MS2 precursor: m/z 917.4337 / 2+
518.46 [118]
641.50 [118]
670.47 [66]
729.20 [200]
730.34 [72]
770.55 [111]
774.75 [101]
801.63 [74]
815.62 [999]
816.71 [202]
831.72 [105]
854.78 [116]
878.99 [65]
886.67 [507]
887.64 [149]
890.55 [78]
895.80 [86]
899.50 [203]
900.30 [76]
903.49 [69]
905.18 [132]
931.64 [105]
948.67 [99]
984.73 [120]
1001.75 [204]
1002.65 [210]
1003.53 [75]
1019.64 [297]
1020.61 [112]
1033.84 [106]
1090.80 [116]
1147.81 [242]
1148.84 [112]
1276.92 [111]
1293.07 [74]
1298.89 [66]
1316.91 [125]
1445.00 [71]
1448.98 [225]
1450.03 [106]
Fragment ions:
y4 518.46
b7-NH3 670.47
y15^2 774.75
b9 801.63
y7 815.62
y7 M+1 816.71
y16^2 831.72
y8 886.67
y8 M+1 887.64
b10-NH3 931.64
b10 948.67
b11-H2O 1001.75
b11-NH3 1002.65
b11-NH3 M+1 1003.53
b11 1019.64
b11 M+1 1020.61
y9 1033.84
y10 1090.80
y11 1147.81
y11 M+1 1148.84
y12 1276.92
b14-H2O 1298.89
b14 1316.91
b15 1445.00
y14 1448.98
y14 M+1 1450.03
Call: ATNVGDEGGFAPSIQENK (confidence 99%)
Modifications: none; Elemental formula: C77H120N22O30; Calculated monoisotopic mass: 1832.8541 Da; Intensity explained: 76%; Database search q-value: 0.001; Cleavage: one end was not made by the enzyme; Order taken from the database: A1-T2, G5-D6, P12-I14, E16-K18

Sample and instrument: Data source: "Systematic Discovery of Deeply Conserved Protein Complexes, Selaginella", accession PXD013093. Biological source: Selaginella moellendorffii. Recorded for this sample: run type: fraction series; material: green tissue; extract: native protein extract, size exclusion chromatography; fraction: SEC fraction 26. For digestion, trypsin was used. Acquisition instrument: Orbitrap Fusion Lumos. Low-resolution MS/MS; allow 0.5 m/z on fragment masses.